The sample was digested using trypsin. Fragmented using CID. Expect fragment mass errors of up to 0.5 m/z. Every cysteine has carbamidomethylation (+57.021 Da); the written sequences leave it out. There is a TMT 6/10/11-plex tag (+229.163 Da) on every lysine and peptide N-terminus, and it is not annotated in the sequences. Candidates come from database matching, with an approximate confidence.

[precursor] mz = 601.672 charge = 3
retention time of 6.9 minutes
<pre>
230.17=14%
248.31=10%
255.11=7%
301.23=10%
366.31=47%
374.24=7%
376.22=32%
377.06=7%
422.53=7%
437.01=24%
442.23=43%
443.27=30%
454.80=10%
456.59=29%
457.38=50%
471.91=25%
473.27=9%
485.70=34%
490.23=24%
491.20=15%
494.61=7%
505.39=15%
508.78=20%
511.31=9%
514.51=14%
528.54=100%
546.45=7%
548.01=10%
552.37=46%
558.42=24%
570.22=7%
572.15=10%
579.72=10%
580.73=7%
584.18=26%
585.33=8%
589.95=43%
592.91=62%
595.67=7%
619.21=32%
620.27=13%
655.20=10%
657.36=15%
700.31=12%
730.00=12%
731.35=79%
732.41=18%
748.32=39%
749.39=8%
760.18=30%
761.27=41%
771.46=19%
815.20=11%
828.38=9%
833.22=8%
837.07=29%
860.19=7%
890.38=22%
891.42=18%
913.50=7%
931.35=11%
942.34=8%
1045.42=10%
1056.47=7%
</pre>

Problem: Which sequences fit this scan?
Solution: TQLQQNIEENK
Assignment confidence: almost certain, 99%

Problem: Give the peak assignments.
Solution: 376.22 is y1; 490.23 is y2; 619.21 is y3; 748.32 is y4; 552.37 is y7²⁺; 572.15 is b3; 700.31 is b4; 828.38 is b5; 942.34 is b6; 471.91 is b6²⁺; 528.54 is b7²⁺; 592.91 is b8²⁺; 657.36 is b9²⁺; 473.27 is y2-NH3; 442.23 is b2-NH3; 595.67 is parent-H2O³⁺; 377.06 is y1 13C; 620.27 is y3 13C; 749.39 is y4 13C

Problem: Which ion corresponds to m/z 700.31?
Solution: m/z: 700.31 | Ion: b4 | Description: the first 4 residues (TQLQ), charge 1+